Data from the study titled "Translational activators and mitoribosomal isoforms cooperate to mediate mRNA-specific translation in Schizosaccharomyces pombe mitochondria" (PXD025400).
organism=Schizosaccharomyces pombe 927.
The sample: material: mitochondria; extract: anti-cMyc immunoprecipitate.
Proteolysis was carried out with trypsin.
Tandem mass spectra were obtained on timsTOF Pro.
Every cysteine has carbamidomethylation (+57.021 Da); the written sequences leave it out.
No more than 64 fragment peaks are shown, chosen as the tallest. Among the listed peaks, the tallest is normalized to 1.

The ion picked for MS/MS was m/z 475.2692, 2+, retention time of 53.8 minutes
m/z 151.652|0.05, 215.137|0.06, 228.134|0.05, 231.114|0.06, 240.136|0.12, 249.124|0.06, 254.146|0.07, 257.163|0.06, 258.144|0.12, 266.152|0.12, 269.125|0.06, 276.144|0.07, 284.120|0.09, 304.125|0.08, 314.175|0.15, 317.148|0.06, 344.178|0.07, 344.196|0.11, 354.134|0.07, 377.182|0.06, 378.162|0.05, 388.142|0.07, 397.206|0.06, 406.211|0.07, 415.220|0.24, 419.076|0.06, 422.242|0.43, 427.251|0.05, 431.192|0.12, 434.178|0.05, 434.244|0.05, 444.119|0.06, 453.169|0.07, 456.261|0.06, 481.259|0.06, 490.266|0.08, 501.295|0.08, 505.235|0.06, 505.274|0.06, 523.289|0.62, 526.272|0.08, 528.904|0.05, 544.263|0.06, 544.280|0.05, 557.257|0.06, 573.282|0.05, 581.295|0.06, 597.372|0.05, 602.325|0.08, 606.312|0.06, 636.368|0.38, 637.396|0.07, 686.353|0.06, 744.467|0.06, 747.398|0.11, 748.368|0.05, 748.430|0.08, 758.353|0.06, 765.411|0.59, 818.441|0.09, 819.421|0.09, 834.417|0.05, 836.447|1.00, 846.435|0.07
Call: IAEITFQK
Posterior probability: 99%
Modifications: none | Calculated mass: 948.5280 Da | Explained intensity: 59% | Bonds covered: 5 of 7 | Order not fixed by the main ion series: F6-K8
Labelled peaks: y_3 = 422.242 | y_4 = 523.289 | y_5 = 636.368 | y_6 = 765.411 | y_7 = 836.447 | b_3 = 314.175 | b_4 = 427.251 | y_2-NH3 = 258.144 | y_4-H2O = 505.274 | y_6-H2O = 747.398 | y_7-H2O = 818.441 | y_7-NH3 = 819.421 | internal IT = 215.137 | internal TF-H2O = 231.114 | internal TF = 249.124 | internal EIT = 344.178 | internal TFQ = 377.182 | internal AEIT = 415.220 | internal ITFQ = 490.266